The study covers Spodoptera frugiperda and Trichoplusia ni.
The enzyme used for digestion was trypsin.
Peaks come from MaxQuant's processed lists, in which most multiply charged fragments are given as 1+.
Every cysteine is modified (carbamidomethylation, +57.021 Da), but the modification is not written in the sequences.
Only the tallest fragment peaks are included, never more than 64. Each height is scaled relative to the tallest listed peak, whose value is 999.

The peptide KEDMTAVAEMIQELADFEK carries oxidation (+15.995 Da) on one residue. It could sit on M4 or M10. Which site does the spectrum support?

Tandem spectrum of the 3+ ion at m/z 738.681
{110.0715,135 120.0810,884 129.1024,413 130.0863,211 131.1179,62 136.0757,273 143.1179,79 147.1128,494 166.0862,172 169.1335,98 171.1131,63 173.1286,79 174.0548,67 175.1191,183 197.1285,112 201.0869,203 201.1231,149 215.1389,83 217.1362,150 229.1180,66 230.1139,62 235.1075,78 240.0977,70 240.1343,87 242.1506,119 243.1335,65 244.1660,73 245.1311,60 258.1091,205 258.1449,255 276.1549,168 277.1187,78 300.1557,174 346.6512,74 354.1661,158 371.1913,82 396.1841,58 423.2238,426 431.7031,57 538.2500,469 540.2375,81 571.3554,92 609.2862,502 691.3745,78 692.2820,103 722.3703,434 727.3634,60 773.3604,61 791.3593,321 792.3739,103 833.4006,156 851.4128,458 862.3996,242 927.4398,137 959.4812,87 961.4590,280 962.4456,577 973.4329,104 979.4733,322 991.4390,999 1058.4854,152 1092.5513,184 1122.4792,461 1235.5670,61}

It is M4, and not M10, that fits b7 at 791.3593, b8 at 862.3996 and b9 at 991.4390. The modification is placed on M4, which gives KEDM(ox)TAVAEMIQELADFEK.

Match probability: 0.99
Peak identities:
120.0810  imm(F)
129.1024  y1-H2O
130.0863  y1-NH3
143.1179  internal-AV-CO
147.1128  y1
171.1131  internal-AV
201.0869  internal-AE
215.1389  internal-EL-CO
217.1362  internal-MI-CO
230.1139  internal-QE-CO
240.0977  internal-QE-H2O
240.1343  b2-H2O
242.1506  internal-IQ
243.1335  internal-EL
245.1311  internal-MI
258.1091  internal-QE
258.1449  b2
276.1549  y2
277.1187  internal-FE
300.1557  internal-VAE
346.6512  b6++
371.1913  internal-IQE
396.1841  b7++
423.2238  y3
431.7031  b8++
538.2500  y4
609.2862  y5
722.3703  y6
727.3634  b7-CH4SO
791.3593  b7
833.4006  y7-H2O
851.4128  y7
862.3996  b8
927.4398  b9-CH4SO
961.4590  y8-H2O
962.4456  y8-NH3
973.4329  b9-H2O
979.4733  y8
991.4390  b9
1058.4854  b10-CH4SO
1092.5513  y9
1122.4792  b10
1235.5670  b11